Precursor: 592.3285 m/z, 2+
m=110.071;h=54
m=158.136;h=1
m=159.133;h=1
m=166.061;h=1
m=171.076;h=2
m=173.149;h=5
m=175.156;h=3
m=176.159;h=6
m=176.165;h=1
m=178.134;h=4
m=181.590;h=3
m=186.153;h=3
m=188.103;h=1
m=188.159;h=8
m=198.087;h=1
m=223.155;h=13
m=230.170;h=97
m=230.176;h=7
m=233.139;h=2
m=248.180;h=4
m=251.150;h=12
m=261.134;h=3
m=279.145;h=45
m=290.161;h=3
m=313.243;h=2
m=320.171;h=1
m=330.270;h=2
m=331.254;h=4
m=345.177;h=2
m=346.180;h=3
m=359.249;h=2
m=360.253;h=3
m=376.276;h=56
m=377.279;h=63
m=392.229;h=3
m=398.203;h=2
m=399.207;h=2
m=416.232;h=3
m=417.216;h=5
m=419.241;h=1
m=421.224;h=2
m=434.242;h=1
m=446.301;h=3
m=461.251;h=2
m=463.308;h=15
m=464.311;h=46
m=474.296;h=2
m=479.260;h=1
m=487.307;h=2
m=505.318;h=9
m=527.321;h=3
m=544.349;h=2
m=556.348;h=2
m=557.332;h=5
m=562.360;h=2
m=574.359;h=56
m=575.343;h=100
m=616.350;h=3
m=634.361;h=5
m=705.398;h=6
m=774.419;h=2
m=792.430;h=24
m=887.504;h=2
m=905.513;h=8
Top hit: (+42.01)-VHLSAEEK(+229.16)
Chance of being right: 99%
Formula: C49[13C]4H87N12[15N]O17
Calculated mass: 1182.6447 Da
Precursor mass error: -1.9 ppm
Explained intensity: 45%
Stretches of unproven order: V1-H2
Annotation:
376.276  y1
505.318  y2
634.361  y3
705.398  y4
792.430  y5
905.513  y6
279.145  b2
392.229  b3
479.260  b4
359.249  y1-17
487.307  y2-18
616.350  y3-18
774.419  y5-18
887.504  y6-18
261.134  b2-18
461.251  b4-18
251.150  a2
110.071  imm H
230.170  tag ion

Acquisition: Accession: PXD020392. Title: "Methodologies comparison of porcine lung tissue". The sample under study is from Sus scrofa domesticus. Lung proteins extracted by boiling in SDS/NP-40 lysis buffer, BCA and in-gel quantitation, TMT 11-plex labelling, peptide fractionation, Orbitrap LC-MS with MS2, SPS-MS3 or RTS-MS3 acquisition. The sample: material: lung tissue; tmt mix: control and hydrogen sulfide inhalation lung samples; fraction: fraction 4. enzyme=trypsin. Spectra were recorded on Orbitrap Fusion Lumos using HCD fragmentation.